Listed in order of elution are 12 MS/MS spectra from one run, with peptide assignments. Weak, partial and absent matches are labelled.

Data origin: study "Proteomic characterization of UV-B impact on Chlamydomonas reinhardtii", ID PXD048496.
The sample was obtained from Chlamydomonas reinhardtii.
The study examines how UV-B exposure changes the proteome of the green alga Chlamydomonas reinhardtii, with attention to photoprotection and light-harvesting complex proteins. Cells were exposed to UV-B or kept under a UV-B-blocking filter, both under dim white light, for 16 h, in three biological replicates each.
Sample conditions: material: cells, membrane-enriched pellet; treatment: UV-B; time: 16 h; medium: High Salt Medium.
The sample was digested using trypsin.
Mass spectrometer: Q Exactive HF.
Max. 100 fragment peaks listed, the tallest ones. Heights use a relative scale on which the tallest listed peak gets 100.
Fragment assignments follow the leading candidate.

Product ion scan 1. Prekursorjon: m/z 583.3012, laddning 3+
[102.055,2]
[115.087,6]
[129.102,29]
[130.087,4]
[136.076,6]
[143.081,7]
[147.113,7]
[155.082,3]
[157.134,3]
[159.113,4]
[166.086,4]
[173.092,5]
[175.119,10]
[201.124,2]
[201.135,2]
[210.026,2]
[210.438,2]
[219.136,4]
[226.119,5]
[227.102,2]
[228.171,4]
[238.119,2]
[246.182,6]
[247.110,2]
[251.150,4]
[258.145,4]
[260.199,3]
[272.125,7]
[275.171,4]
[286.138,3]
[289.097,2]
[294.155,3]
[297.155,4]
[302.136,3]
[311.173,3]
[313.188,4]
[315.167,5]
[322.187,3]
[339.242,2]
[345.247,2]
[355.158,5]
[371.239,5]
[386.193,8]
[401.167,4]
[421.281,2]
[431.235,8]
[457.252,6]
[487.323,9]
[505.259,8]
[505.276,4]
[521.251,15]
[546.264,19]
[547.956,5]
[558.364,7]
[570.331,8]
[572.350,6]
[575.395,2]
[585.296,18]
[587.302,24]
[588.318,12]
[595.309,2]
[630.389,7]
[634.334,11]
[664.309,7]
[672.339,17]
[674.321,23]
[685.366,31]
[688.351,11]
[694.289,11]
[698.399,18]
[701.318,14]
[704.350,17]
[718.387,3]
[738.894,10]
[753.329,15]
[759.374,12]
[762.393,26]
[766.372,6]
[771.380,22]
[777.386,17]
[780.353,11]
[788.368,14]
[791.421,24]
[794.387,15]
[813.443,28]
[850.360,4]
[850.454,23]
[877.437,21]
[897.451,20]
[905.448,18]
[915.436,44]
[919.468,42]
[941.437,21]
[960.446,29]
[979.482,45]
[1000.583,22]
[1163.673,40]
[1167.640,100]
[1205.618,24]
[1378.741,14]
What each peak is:
| m/z | ion |
|---|---|
| 102.055 | immonium E |
| 115.087 | a2 |
| 129.102 | y1-H2O |
| 130.087 | y1-NH3 |
| 143.081 | b2 |
| 147.113 | y1 |
| 228.171 | y2-H2O |
| 246.182 | y2 |
| 272.125 | b3 |
| 345.247 | y3 |
| 355.158 | b4-H2O |
| 487.323 | y5 |
| 558.364 | y6 |
| 738.894 | y14++ |
| 915.436 | b9 |
| 1205.618 | y11 |
Assignment: AAETAVKDEM(ox)QAAAVVK
Confidence: 0.90
Not ruled out: n/a
Calculated monoisotopic mass: 1746.8822 Da
Matched intensity: 14%
Protein's organism: Chlamydomonas reinhardtii

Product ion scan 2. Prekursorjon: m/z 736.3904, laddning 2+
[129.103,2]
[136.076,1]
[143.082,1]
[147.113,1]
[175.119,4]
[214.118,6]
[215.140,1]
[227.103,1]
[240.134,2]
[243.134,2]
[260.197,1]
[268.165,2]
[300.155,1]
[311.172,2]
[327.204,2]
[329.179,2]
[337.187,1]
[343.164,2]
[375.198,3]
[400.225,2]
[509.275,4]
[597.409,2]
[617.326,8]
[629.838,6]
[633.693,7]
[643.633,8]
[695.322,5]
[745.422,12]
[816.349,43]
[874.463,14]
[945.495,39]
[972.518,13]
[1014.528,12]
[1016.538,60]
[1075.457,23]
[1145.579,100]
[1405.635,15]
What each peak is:
| m/z | ion |
|---|---|
| 143.082 | b2 |
| 175.119 | y1 |
| 214.118 | b3 |
| 215.140 | int. IE-CO |
| 243.134 | int. IE |
| 327.204 | b4 |
| 509.275 | b6-H2O |
| 617.326 | y5 |
| 629.838 | y11++ |
| 745.422 | y6 |
| 874.463 | y7 |
| 945.495 | y8 |
| 1016.538 | y9 |
| 1145.579 | y10 |
Assignment: AAAIEAAEKAELER
Confidence: 0.99
Not ruled out: n/a
Calculated monoisotopic mass: 1470.7678 Da
Matched intensity: 63%
Protein's organism: Chlamydomonas reinhardtii

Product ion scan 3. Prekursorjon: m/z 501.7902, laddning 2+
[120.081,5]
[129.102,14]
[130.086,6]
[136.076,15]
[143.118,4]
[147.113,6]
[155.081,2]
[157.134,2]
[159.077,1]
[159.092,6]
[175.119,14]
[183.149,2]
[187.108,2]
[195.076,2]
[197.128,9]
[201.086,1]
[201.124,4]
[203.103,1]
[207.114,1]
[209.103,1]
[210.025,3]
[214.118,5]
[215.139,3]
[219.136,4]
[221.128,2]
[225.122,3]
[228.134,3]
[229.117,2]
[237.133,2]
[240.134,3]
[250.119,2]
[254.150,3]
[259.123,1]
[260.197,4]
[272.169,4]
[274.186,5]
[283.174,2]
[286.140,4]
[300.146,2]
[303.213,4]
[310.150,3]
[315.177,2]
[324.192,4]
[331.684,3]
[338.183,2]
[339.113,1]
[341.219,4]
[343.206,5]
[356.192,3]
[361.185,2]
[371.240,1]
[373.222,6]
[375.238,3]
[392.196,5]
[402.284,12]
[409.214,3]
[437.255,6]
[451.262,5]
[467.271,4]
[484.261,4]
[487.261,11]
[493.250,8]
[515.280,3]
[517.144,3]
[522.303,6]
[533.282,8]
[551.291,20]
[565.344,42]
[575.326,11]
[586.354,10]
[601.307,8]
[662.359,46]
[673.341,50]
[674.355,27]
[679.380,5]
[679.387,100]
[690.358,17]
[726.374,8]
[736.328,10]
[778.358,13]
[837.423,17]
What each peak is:
| m/z | ion |
|---|---|
| 129.102 | y1-H2O |
| 130.086 | y1-NH3 |
| 136.076 | immonium Y |
| 147.113 | y1 |
| 197.128 | a2 |
| 207.114 | b2-H2O |
| 225.122 | b2 |
| 283.174 | y4++ |
| 303.213 | y2 |
| 324.192 | b3 |
| 331.684 | y5-NH3++ |
| 402.284 | y3 |
| 533.282 | int. NYVR |
| 565.344 | y4 |
| 601.307 | b5 |
| 662.359 | y5-NH3 |
| 679.387 | y5 |
Assignment: (pyro)-QLVNYVRK
Confidence: 0.99
Not ruled out: n/a
Calculated monoisotopic mass: 1001.5658 Da
Matched intensity: 43%
Protein's organism: Chlamydomonas reinhardtii

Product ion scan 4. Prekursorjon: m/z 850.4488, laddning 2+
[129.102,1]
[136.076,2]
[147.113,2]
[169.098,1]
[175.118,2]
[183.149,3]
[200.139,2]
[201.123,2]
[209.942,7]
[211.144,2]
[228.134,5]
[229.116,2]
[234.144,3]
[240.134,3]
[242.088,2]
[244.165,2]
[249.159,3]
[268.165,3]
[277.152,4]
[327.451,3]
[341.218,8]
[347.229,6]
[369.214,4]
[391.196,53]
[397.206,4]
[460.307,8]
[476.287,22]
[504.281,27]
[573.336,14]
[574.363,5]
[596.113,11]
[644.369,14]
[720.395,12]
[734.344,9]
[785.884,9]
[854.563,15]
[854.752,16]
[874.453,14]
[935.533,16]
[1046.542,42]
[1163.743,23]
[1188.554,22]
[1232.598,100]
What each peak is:
| m/z | ion |
|---|---|
| 129.102 | y1-H2O |
| 147.113 | y1 |
| 240.134 | b3-H2O |
| 268.165 | int. PLG |
| 397.206 | int. PLGE |
| 573.336 | y5 |
| 644.369 | y6 |
| 874.453 | y8 |
| 1046.542 | y10 |
| 1232.598 | y12 |
Assignment: GTVPLGETATEAGLQQK
Confidence: 0.90
Not ruled out: n/a
Calculated monoisotopic mass: 1698.8788 Da
Matched intensity: 39%
Protein's organism: Chlamydomonas reinhardtii

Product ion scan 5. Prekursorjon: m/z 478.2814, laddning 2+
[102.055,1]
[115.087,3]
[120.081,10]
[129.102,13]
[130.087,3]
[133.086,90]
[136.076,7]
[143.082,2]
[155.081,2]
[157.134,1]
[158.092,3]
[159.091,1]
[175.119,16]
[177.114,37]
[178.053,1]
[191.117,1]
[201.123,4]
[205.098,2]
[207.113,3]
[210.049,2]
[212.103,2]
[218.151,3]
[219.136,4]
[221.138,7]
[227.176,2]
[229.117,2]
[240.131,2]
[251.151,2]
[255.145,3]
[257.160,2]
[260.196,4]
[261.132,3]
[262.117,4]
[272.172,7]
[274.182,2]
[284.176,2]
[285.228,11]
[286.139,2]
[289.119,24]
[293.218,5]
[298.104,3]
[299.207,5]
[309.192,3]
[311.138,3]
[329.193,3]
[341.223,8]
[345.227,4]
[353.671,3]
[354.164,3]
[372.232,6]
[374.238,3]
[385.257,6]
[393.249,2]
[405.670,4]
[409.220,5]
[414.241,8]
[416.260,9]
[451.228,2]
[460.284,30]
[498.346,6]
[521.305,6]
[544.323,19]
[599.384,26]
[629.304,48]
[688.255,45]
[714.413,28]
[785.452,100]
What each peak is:
| m/z | ion |
|---|---|
| 158.092 | y1-NH3 |
| 175.119 | y1 |
| 255.145 | y2-NH3 |
| 272.172 | y2 |
| 286.139 | int. VAD |
| 385.257 | y3 |
| 498.346 | y4 |
| 599.384 | y5 |
| 714.413 | y6 |
| 785.452 | y7 |
Assignment: AVADTLLPR
Confidence: 0.99
Not ruled out: n/a
Calculated monoisotopic mass: 954.5498 Da
Matched intensity: 29%
Protein's organism: Chlamydomonas reinhardtii

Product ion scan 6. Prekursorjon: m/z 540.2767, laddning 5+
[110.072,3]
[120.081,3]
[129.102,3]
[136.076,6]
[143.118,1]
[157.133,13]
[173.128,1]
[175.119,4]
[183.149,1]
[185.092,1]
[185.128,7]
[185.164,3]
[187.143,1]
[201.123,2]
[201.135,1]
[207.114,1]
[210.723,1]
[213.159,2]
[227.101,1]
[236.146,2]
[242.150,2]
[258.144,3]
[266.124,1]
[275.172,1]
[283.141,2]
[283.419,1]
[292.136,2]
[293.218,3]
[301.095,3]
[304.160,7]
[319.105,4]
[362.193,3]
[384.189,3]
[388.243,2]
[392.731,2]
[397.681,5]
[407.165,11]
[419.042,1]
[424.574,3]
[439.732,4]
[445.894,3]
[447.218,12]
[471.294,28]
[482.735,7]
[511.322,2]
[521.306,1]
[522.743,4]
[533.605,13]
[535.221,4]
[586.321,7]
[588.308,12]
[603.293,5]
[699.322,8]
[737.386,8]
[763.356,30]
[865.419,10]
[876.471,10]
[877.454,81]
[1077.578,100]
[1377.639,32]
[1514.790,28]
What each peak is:
| m/z | ion |
|---|---|
| 110.072 | immonium H |
| 129.102 | y1-H2O |
| 136.076 | immonium Y |
| 157.133 | a2 |
| 185.128 | b2 |
| 258.144 | y2-NH3 |
| 266.124 | int. GHA |
| 275.172 | y2 |
| 283.141 | int. QPG |
| 301.095 | int. C(cam)GT-H2O |
| 319.105 | int. C(cam)GT |
| 362.193 | y6++ |
| 407.165 | int. PGHD |
| 471.294 | y4 |
| 586.321 | y5 |
| 603.293 | int. PGHDPV |
| 877.454 | y8 |
Assignment: ALVAYHEVGHAIC(cam)GTLQPGHDPVQK
Confidence: 0.90
Not ruled out: n/a
Calculated monoisotopic mass: 2696.3493 Da
Matched intensity: 35%
Protein's organism: Chlamydomonas reinhardtii

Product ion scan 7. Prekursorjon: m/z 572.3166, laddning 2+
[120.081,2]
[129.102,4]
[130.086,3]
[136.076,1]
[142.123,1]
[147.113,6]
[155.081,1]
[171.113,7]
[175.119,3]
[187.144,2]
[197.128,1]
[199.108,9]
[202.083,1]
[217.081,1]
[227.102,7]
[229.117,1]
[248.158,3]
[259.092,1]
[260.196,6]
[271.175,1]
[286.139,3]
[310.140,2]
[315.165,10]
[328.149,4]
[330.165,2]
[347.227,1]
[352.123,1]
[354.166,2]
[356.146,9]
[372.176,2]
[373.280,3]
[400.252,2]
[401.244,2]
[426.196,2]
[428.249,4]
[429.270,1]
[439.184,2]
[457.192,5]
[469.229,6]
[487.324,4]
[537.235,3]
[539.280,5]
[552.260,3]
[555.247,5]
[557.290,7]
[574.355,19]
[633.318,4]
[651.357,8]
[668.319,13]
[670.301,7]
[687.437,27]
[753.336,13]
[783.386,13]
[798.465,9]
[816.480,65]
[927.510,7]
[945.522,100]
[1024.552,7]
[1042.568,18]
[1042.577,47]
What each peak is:
| m/z | ion |
|---|---|
| 129.102 | y1-H2O |
| 130.086 | y1-NH3 |
| 147.113 | y1 |
| 171.113 | a2 |
| 199.108 | b2 |
| 202.083 | int. SN |
| 227.102 | int. PE |
| 259.092 | int. EE |
| 260.196 | y2 |
| 310.140 | b3-H2O |
| 315.165 | int. LSN |
| 328.149 | b3 |
| 330.165 | int. ELS |
| 354.166 | int. EEL-H2O |
| 356.146 | int. PEE |
| 372.176 | int. EEL |
| 373.280 | y3 |
| 428.249 | int. LSNL |
| 439.184 | b4-H2O |
| 457.192 | b4 |
| 469.229 | int. PEEL |
| 487.324 | y4 |
| 552.260 | b5-H2O |
| 574.355 | y5 |
| 670.301 | int. PEELSN |
| 687.437 | y6 |
| 753.336 | b7-H2O |
| 798.465 | y7-H2O |
| 816.480 | y7 |
| 927.510 | y8-H2O |
| 945.522 | y8 |
| 1042.577 | y9 |
Assignment: TPEELSNLIK
Confidence: 0.99
Not ruled out: n/a
Calculated monoisotopic mass: 1142.6183 Da
Matched intensity: 78%
Protein's organism: Chlamydomonas reinhardtii

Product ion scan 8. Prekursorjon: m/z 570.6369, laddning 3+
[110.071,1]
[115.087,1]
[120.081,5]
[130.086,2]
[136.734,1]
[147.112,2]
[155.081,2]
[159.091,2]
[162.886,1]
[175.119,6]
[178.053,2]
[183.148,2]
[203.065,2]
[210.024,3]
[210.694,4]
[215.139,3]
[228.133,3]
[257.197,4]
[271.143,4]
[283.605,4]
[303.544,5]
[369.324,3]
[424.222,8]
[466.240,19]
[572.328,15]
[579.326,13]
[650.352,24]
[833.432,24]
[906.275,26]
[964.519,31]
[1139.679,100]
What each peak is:
| m/z | ion |
|---|---|
| 120.081 | immonium F |
| 175.119 | y1 |
| 466.240 | y4 |
| 579.326 | y5 |
| 650.352 | y6 |
| 964.519 | y10 |
Assignment: FAASQAVAAGSVALGYAR
Confidence: 0.90
Not ruled out: n/a
Calculated monoisotopic mass: 1708.8897 Da
Matched intensity: 30%
Protein's organism: Chlamydomonas reinhardtii

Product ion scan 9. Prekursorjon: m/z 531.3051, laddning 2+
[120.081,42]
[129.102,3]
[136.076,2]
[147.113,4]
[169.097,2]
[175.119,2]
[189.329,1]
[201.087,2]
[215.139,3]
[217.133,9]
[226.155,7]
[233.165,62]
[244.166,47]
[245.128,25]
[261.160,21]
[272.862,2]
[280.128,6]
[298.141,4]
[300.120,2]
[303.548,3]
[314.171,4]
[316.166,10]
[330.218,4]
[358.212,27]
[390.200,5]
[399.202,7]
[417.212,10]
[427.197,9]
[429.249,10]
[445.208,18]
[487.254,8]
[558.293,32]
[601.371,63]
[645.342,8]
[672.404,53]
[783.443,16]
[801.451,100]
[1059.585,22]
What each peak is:
| m/z | ion |
|---|---|
| 120.081 | immonium F |
| 129.102 | y1-H2O |
| 147.113 | y1 |
| 169.097 | int. AP |
| 201.087 | int. EA |
| 217.133 | int. PF-CO |
| 226.155 | y2-H2O |
| 233.165 | a2 |
| 244.166 | y2 |
| 245.128 | int. PF |
| 261.160 | b2 |
| 280.128 | int. EAP-H2O |
| 298.141 | int. EAP |
| 314.171 | int. LEA |
| 316.166 | int. APF |
| 358.212 | int. PFL |
| 390.200 | b3 |
| 429.249 | int. APFL |
| 445.208 | int. EAPF |
| 558.293 | b5 |
| 601.371 | y5 |
| 672.404 | y6 |
| 783.443 | y7-H2O |
| 801.451 | y7 |
Assignment: FLEAPFLPK
Confidence: 0.99
Not ruled out: n/a
Calculated monoisotopic mass: 1060.5957 Da
Matched intensity: 87%
Protein's organism: Chlamydomonas reinhardtii

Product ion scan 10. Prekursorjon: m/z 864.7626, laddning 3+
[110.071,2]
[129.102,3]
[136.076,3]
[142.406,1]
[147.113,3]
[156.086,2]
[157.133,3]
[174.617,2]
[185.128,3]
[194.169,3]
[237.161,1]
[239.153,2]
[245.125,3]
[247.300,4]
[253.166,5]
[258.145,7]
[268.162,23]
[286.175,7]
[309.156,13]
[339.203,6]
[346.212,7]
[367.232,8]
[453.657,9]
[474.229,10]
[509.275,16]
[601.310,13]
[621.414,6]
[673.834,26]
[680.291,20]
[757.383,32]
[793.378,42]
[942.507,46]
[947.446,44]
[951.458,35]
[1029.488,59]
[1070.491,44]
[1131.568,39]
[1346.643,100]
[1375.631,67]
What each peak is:
| m/z | ion |
|---|---|
| 110.071 | immonium H |
| 129.102 | y1-H2O |
| 136.076 | immonium Y |
| 147.113 | y1 |
| 157.133 | int. LA-CO |
| 185.128 | int. LA |
| 245.125 | int. PF |
| 258.145 | y2-NH3 |
| 268.162 | b3 |
| 339.203 | b4 |
| 346.212 | y3 |
| 474.229 | b9++ |
| 509.275 | y4 |
| 757.383 | y6 |
| 793.378 | b8-NH3 |
| 947.446 | b9 |
| 1029.488 | y9 |
| 1131.568 | b11 |
Assignment: GPLANLDEHLASPFTSNAFTYAQK
Confidence: 0.90
Not ruled out: n/a
Calculated monoisotopic mass: 2591.2656 Da
Matched intensity: 43%
Protein's organism: Chlamydomonas reinhardtii

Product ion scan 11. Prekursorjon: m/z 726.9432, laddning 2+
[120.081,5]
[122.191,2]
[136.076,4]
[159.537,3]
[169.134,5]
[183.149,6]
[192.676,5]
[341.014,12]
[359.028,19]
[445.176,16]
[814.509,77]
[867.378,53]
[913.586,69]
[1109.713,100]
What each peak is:
| m/z | ion |
|---|---|
| 814.509 | y8 |
| 913.586 | y9 |
| 1109.713 | y11 |
Assignment: ELTPVVTAIILAGR
Confidence: 0.60
Not ruled out: n/a

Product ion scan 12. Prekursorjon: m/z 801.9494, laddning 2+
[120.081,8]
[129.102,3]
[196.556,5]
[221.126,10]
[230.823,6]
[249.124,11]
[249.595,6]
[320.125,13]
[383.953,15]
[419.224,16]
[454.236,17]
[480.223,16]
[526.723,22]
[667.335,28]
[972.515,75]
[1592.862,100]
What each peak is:
| m/z | ion |
|---|---|
| 120.081 | immonium F |
| 129.102 | y1-H2O |
| 221.126 | a2 |
| 249.124 | b2 |
| 419.224 | b4 |
| 972.515 | y9 |
Assignment: TFVAVLGPLQDIMAK
Confidence: 0.60
Not ruled out: n/a